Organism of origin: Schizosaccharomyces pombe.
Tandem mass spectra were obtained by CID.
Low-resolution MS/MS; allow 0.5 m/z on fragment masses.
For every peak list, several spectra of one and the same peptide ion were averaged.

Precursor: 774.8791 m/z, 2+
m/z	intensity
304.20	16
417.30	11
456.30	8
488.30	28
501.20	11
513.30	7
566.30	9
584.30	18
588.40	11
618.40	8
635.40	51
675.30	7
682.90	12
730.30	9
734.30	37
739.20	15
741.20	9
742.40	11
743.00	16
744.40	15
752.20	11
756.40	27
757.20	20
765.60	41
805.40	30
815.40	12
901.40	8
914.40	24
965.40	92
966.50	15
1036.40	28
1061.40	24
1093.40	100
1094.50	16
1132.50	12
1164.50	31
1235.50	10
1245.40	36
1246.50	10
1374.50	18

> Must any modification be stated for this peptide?
The answer is yes: carbamidomethylation on C8 and oxidation on M11.

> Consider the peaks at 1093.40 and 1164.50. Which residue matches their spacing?
The spacing of 71.10 matches alanine (A), whose residue mass is 71.04.

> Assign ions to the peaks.
y2 +ER (304.20); y3 +L (417.30); y4 +A (488.30); y5 +M[Oxidation] (635.40); y6 +V (734.30); y7 +A (805.40); y8 +C[Carbamidomethyl] (965.40); y9 +A (1036.40); y10 +G (1093.40); y11 +A (1164.50); y12 +A (1235.50); y13++ +E (682.90); b5 (456.30); b6 +G (513.30); b7 +A (584.30); b8 +C[Carbamidomethyl] (744.40); b9 +A (815.40); b10 +V (914.40); b11 +M[Oxidation] (1061.40); b12 +A (1132.50); b13 +L (1245.40); b14 +E (1374.50); b7-H2O (566.30); y12++ or y5-NH3 (618.40); precursor-H2O++ (765.60); y8 M+1 (966.50); y10 M+1 (1094.50); b13 M+1 (1246.50)

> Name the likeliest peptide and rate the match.
* IAEAAGAC[Carbamidomethyl]AVM[Oxidation]ALER, high, 99%

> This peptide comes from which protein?
Probable pyridoxal 5'-phosphate synthase subunit PDX1 (snz1, O14027), residues 35 to 49.

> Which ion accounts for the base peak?
Ion: y10. m/z: 1093.40. Corresponds to the last 10 residues (GACAVMALER), charge 1+.

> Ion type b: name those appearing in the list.
b5, b6, b7, b8, b9, b10, b11, b12, b13 and b14.

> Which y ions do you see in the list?
y2, y3, y4, y5, y6, y7, y8, y9, y10, y11, y12 and y13.